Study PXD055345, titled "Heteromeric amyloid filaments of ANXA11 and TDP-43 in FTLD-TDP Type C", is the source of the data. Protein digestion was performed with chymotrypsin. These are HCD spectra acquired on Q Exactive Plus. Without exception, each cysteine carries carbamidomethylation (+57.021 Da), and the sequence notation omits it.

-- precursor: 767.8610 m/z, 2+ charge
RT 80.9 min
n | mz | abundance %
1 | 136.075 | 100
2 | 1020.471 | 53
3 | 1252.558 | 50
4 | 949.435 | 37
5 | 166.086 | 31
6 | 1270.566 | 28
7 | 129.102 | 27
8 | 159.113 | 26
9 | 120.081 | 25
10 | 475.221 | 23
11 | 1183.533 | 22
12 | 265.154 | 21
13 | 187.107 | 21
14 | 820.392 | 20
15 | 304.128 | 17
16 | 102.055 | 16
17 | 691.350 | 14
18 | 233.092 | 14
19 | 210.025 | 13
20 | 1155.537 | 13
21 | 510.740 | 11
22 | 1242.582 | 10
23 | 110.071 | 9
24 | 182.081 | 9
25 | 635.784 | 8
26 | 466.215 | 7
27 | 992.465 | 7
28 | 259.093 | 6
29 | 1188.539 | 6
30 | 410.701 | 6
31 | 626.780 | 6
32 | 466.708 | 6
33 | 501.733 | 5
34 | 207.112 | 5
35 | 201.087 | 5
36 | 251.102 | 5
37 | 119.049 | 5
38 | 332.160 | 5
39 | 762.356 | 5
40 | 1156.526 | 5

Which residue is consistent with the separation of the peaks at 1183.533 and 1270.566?
Peak-to-peak difference 87.033; matches serine (S), residue mass 87.032.

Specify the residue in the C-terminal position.
Phenylalanine (F)

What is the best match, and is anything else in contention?
LRSNGYEEAYSVF
Confidence: 99%
Competing matches: none

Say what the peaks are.
mz,ion
102.055,imm E
120.081,imm F
136.075,imm Y
159.113,int SV-CO
166.086,y1
187.107,int SV
201.087,int EA
233.092,int YS-H2O
251.102,int YS
259.093,int EE
265.154,y2
410.701,b7++
466.215,b8-H2O++
466.708,b8-NH3++
475.221,b8++
501.733,b9-H2O++
510.740,b9++
626.780,b11-H2O++
635.784,b11++
691.350,b6
820.392,b7
949.435,b8
1020.471,b9
1155.537,a10
1183.533,b10
1252.558,b11-H2O
1270.566,b11